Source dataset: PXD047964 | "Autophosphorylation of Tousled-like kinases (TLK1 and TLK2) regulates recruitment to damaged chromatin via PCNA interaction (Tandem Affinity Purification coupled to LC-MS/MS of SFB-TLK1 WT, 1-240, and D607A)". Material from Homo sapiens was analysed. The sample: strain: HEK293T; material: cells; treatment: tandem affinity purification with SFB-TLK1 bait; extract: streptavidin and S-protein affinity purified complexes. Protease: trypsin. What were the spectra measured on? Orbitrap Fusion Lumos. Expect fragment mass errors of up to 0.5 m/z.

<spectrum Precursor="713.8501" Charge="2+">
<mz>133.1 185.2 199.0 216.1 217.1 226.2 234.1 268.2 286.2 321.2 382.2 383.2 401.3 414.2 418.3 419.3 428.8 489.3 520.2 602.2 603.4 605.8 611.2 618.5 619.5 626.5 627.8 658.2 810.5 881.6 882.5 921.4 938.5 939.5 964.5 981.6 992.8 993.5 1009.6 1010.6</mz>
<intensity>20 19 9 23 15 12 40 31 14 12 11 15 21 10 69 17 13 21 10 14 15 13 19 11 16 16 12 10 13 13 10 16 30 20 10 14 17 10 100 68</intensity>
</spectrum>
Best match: KPPTANNSQAPSTN
Confidence: 99%
Competing matches: none
Modified residues: none; Formula: C58H95N19O23; Backbone bonds with an ion: 7 of 13; From protein: Serine/threonine-protein kinase tousled-like 1 (TLK1, Q9UKI8); Organism: Homo sapiens; Cleavage: one end was not made by the enzyme; Residues whose order the peaks leave open: K1-P2, P3-S8
Fragment matches: y(1) (133.1), y(2) (234.1), y(3) (321.2), y(4) (418.3), y(5) (489.3), b(2) (226.2), b(8) (810.5), b(9) (938.5), b(10) (1009.6), y(2)-H2O (216.1), b(9)-NH3 (921.4), a(10) (981.6), y(4) iso1 (419.3), b(9) iso1 (939.5), b(10) iso1 (1010.6)